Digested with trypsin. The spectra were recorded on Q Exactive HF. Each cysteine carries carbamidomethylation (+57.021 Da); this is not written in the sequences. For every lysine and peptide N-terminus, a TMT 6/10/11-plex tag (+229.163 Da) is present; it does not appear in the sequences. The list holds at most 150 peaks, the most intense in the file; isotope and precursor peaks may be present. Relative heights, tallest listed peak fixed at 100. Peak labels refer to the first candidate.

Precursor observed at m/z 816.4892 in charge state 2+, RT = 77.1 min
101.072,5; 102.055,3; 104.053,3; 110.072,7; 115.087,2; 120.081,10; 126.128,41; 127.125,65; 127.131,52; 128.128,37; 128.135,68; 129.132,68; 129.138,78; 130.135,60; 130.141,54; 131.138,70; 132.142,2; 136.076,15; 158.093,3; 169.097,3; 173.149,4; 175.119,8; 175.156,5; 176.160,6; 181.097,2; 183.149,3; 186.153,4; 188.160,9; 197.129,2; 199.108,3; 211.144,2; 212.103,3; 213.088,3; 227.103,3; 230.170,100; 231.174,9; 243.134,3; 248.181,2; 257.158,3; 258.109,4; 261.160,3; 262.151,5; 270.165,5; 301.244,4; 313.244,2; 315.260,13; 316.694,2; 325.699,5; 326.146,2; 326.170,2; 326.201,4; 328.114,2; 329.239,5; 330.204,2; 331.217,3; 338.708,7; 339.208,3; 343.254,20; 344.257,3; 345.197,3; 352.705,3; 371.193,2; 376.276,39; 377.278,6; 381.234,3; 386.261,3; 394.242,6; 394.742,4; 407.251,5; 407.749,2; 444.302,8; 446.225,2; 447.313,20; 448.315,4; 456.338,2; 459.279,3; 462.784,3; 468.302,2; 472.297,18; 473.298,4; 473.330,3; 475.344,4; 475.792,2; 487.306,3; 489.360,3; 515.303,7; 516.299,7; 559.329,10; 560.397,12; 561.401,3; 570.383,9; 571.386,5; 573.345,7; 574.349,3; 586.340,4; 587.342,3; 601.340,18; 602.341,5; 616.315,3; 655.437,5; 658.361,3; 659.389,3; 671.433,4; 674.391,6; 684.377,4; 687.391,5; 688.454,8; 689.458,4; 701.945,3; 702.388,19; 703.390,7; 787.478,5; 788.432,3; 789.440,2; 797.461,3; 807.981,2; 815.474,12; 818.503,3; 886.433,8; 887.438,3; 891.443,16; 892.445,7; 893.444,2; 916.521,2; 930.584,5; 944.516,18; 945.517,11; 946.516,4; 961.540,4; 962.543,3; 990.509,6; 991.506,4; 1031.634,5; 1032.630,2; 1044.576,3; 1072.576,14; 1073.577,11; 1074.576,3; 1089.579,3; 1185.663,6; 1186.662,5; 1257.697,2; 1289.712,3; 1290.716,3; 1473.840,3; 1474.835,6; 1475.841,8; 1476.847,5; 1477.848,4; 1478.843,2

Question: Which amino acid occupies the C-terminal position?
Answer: Lysine, written K.

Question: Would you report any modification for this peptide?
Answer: Negative.

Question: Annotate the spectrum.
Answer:
230.170,whole tag
129.138,tag reporter
131.138,tag reporter
128.135,tag reporter
129.132,tag reporter
127.125,tag reporter
130.135,tag reporter
130.141,tag reporter
127.131,tag reporter
126.128,tag reporter
376.276,y1
128.128,tag reporter
447.313,y2
343.254,b1
702.388,b4
601.340,b3
472.297,b2
944.516,b6
1072.576,b7
315.260,a1
560.397,y3
1073.577,b7 13C
945.517,b6 13C
231.174,whole tag 13C
688.454,y4
444.302,a2
573.345,a3
703.390,b4 13C
1185.663,b8
377.278,y1 13C
674.391,a4
101.072,Q immonium
930.584,y6
1186.662,b8 13C
1031.634,y7
602.341,b3 13C
448.315,y2 13C
689.458,y4 13C
671.433,y4-NH3
946.516,b6 13C2
684.377,b4-H2O
473.298,b2 13C
1289.712,y9
1074.576,b7 13C2
102.055,E immonium
561.401,y3 13C
1044.576,a7
797.461,b5-H2O
574.349,a3 13C
344.257,b1 13C
1290.716,y9 13C
1032.630,y7 13C
916.521,a6
371.193,LEQ internal
132.142,tag reporter 13C

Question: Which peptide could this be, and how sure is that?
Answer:
* LEETLEQLAK, 0.95

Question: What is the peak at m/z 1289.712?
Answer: m/z 1289.712: y9, the last 9 residues (EETLEQLAK), charge 1+.

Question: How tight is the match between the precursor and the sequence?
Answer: By calculation the m/z is 816.4846, which means an error of +5.6 ppm.